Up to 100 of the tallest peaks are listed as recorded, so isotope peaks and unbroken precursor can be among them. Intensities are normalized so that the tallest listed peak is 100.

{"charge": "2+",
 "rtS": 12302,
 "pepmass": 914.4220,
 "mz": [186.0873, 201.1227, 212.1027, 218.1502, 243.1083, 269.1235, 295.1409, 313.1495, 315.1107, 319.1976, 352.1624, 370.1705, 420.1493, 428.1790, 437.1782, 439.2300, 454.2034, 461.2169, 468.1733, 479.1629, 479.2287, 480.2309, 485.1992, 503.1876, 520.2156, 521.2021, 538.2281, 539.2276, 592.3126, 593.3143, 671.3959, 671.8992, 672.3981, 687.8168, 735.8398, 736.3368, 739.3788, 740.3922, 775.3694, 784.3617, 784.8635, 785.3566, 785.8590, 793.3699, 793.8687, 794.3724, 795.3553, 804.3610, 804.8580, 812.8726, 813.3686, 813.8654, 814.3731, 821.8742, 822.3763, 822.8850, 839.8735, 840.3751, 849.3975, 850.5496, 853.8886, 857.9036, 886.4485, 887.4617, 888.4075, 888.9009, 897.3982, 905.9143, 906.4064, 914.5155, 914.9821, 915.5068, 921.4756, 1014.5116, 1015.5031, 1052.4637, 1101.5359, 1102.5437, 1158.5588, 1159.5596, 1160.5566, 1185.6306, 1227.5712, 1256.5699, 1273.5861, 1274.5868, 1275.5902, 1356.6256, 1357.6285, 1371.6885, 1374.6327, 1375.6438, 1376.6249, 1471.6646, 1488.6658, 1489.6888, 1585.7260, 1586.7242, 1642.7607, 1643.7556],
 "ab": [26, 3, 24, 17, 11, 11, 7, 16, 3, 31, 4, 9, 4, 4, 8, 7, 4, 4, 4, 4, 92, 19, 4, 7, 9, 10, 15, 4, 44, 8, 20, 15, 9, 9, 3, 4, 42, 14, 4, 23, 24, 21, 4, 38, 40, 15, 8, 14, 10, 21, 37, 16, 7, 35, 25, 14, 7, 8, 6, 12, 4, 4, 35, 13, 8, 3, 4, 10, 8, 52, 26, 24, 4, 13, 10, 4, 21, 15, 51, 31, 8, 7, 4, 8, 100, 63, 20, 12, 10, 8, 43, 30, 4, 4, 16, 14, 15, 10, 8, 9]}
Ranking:
#1 NAGPNTN(deam)GSQFFIC(cam)TAK: firm
Modifications: deamidation on N7 and carbamidomethylation on C14
Chemical formula: C78H118N22O27S
Error: +2.0 ppm
Intensity explained: 76%
Neutral mass: 1826.829 Da
Residues the ladder does not order: N1-A2, A16-K17
Assignments: y11 1273.59 | y4 479.23 | y11 iso1 1274.59 | y10 1158.56 | y5 592.31 | y12 1374.63 | y6 739.38 | y14 2+ iso1 793.87 | y14 2+ 793.37 | y15-NH3 2+ 813.37 | y15 2+ 821.87 | y7 886.45 | y10 iso1 1159.56 | y3 319.20 | y12 iso1 1375.64 | b2 186.09 | y15 2+ iso1 822.38 | int(PN) 212.10 | y14-NH3 2+ 784.86 | y14-H2O 2+ 784.36 | y15-H2O 2+ 812.87 | y9 1101.54 | y11 iso2 1275.59 | y4 iso1 480.23 | y2 218.15 | y15-NH3 2+ iso1 813.87 | int(PNT) 313.15 | y13 1488.67 | y9 iso1 1102.54 | y14 1585.73 | y14 2+ iso2 794.37 | b6-NH3 538.23 | y15 2+ iso2 822.89 | y8 1014.51 | y12-H2O 1356.63 | int(GPN) 269.12 | b3 243.11 | y12-H2O iso1 1357.63 | y14 iso1 1586.72 | prec-NH3 2+ 905.91 | int(GPNT) 370.17 | y12 2+ 687.82 | y15 iso1 1643.76 | b5-NH3 437.18 | y11-NH3 1256.57 | y15 1642.76 | y10 iso2 1160.56 | y5 iso1 593.31 | int(FF) 295.14 | y15-NH3 2+ iso2 814.37 | int(PNTN(deam)G) 485.20 | b5 454.20 | y13-NH3 2+ 736.34 | b6-NH3 iso1 539.23 | y4-H2O 461.22 | int(PNTN(deam)) 428.18 | y13-NH3 1471.66 | y2-NH3 201.12 | y13-H2O 2+ 735.84

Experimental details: The sample material stems from Homo sapiens. Conditions of this sample: material: cell lysate tryptic digest; method: 1D RP UHPLC-MS/MS, 600 min gradient. Frag. method: HCD.